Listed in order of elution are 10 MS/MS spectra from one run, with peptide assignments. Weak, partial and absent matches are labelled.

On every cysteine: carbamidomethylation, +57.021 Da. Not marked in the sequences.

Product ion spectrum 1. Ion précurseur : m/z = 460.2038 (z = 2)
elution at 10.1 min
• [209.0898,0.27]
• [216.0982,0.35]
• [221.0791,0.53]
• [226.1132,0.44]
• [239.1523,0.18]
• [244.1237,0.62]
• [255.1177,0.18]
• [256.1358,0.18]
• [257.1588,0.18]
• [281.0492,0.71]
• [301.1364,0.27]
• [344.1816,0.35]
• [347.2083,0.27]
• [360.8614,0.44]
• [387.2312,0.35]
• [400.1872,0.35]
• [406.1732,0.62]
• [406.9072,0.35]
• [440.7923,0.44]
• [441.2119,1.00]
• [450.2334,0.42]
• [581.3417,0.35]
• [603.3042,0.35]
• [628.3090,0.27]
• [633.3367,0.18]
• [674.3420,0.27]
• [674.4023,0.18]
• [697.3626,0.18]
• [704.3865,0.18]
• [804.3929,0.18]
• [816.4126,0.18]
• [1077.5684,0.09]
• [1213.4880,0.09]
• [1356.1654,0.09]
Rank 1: none found

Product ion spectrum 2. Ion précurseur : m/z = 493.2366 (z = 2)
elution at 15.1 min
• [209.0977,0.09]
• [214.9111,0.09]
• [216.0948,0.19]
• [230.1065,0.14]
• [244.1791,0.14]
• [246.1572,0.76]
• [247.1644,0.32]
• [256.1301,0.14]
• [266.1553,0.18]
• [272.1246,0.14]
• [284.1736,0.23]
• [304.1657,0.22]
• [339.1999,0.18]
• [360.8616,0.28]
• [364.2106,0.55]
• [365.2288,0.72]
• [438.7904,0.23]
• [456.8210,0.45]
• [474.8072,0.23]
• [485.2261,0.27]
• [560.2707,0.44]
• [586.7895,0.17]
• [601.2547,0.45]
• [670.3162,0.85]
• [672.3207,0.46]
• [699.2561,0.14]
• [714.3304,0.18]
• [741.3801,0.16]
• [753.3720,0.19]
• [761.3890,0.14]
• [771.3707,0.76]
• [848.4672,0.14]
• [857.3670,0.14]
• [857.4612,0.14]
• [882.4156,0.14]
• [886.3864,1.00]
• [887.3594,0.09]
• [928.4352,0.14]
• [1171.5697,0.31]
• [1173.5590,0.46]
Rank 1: VDGLSDDHK
Confidence: 80%
Lower-ranked matches: another sequence or form (20%)
Fragment ions: b3 = 272.1246, y2 = 284.1736, y5 = 601.2547, y6 = 714.3304, y7 = 771.3707, y8 = 886.3864

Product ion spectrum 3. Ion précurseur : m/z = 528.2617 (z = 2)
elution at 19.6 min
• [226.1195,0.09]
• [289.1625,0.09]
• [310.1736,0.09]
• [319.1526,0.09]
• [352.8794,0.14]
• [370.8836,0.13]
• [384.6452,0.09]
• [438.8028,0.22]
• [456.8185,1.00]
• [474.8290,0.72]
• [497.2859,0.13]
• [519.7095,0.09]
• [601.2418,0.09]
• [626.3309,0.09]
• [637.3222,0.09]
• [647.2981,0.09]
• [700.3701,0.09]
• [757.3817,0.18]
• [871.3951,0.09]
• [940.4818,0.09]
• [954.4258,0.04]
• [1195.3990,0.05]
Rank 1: not identified

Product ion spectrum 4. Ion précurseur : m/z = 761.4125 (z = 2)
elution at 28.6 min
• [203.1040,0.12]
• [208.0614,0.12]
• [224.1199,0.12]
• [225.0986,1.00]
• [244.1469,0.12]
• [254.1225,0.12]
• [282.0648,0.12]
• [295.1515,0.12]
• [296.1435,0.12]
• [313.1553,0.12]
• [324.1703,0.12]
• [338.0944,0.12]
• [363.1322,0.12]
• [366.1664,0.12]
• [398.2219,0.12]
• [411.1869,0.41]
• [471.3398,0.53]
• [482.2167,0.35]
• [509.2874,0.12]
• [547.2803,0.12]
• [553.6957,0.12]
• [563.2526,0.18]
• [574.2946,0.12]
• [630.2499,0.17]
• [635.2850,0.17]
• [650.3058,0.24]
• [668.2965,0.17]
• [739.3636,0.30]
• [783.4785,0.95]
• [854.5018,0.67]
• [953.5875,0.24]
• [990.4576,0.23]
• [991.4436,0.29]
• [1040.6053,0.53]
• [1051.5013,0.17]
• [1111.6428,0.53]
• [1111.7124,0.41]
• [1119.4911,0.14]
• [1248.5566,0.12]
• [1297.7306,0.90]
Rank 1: none found

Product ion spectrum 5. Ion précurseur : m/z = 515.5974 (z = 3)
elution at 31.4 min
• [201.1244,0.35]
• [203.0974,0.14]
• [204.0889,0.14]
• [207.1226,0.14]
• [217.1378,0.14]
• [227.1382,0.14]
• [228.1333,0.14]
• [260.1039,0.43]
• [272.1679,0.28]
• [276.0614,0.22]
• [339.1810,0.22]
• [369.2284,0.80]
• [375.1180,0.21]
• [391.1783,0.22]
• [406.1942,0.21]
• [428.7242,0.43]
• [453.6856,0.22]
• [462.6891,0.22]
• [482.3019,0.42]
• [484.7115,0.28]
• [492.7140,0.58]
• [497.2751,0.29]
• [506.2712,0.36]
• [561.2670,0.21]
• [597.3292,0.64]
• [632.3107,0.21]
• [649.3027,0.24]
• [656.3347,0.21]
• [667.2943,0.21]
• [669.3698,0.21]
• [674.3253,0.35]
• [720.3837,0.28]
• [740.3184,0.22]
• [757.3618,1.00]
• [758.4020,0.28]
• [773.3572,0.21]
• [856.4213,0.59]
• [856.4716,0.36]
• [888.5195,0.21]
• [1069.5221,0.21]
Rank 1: unidentified

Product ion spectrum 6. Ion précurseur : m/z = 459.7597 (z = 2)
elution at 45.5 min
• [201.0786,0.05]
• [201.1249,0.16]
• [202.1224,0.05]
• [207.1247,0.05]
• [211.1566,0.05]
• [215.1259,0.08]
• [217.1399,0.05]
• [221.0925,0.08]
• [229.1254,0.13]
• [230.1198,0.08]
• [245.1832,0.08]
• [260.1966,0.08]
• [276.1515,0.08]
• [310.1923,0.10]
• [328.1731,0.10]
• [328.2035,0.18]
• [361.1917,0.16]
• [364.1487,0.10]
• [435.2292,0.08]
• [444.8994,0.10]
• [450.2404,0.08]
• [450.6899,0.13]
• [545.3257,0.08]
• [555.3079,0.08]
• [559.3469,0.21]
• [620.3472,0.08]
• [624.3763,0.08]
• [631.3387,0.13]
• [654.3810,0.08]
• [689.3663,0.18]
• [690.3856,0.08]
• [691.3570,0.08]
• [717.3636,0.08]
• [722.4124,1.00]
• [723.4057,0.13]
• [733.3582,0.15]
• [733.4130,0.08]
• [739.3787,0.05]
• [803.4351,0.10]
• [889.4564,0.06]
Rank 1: unknown

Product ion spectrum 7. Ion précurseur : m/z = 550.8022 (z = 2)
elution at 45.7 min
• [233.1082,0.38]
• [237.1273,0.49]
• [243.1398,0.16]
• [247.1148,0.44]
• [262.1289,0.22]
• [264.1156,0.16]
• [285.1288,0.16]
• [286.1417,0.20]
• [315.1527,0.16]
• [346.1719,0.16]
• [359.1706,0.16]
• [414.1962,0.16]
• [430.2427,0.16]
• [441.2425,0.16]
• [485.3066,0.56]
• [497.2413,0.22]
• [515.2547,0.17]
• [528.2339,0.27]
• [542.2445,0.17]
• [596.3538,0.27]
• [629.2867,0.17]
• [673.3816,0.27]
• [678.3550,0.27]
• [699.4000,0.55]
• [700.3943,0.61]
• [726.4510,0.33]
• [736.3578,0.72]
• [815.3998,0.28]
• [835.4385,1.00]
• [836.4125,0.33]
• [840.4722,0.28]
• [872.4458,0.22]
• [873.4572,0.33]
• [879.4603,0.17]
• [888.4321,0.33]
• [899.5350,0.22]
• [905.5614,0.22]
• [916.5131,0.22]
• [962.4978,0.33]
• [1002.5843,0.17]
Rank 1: not identified

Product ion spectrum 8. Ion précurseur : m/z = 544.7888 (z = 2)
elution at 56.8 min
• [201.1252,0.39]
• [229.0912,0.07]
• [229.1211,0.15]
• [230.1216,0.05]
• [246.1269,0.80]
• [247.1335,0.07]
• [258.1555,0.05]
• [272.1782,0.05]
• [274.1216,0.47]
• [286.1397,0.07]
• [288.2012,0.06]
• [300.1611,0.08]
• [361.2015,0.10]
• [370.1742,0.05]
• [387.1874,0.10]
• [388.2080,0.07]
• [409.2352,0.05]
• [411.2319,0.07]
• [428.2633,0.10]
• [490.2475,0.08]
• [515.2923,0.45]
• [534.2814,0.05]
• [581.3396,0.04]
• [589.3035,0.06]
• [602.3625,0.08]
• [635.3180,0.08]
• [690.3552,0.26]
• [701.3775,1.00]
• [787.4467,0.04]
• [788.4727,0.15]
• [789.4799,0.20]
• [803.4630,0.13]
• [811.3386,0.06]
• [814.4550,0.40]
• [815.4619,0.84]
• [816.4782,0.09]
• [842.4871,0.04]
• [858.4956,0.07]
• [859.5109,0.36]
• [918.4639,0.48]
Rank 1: AVDLTVEWR
Confidence: 90%
Modifications: none
Fragment ions: b3 = 286.1397, y2 = 361.2015, y3 = 490.2475, b6-H2O = 581.3396, y4 = 589.3035, y5 = 690.3552, y7 = 918.4639

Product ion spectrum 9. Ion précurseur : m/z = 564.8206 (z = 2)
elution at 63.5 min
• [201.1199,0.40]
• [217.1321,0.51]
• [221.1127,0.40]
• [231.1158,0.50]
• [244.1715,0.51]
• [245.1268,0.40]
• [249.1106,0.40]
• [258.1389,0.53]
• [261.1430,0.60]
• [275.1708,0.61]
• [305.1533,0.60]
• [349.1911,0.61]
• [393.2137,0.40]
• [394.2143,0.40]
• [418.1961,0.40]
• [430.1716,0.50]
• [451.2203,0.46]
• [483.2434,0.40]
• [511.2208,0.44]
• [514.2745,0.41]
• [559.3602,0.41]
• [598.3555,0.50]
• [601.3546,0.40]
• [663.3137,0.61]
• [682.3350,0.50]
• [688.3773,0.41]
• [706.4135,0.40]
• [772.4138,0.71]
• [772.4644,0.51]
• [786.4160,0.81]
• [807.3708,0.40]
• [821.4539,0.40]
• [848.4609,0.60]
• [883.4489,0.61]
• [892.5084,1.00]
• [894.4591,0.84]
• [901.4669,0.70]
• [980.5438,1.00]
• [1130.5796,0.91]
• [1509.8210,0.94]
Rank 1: unassigned

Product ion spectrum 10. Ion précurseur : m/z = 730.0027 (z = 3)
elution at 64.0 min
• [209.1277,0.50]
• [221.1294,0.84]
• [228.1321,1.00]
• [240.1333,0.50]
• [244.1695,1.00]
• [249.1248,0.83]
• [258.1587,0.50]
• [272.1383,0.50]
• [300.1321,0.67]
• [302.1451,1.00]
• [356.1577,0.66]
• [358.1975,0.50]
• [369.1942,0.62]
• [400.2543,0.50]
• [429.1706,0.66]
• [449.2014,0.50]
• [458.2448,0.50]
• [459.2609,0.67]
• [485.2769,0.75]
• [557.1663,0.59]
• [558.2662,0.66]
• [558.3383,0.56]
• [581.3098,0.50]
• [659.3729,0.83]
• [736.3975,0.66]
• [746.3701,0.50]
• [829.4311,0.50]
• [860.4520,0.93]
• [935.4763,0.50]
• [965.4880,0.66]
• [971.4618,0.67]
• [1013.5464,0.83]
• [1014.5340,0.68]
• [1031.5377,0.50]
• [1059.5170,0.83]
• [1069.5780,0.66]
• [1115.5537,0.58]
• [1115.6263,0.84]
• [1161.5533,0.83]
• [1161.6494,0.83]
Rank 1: unidentified

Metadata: The sample comes from Oncorhynchus mykiss. Sample details: material: posterior intestinal mucosa; treatment: Yersinia ruckeri biotype 2 (A7959-11) bath exposure; time: 3 days post exposure; extract: FASP tryptic digest. Proteolysis was carried out with trypsin. Note that the instrument was TripleTOF 5600.